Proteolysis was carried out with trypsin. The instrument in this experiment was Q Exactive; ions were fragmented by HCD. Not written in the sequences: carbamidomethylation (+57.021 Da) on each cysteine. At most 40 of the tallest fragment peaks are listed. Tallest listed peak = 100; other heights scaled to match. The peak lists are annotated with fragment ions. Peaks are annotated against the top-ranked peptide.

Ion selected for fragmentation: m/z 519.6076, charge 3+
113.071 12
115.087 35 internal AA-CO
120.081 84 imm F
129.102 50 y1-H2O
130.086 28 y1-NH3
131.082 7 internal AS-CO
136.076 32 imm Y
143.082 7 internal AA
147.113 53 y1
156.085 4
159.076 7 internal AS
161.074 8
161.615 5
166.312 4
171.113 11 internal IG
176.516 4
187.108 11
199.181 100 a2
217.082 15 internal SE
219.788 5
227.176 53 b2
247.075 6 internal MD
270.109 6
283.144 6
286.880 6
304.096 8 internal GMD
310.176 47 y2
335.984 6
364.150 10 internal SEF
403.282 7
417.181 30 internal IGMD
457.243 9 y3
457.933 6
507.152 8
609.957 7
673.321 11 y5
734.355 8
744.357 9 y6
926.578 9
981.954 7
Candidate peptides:
1) IIIGMDVAASEFYK 90%
Calculated mass: 1555.7956 Da
Mass error: +3.4 ppm
Residues whose order the peaks leave open: I3-A8, S10-E11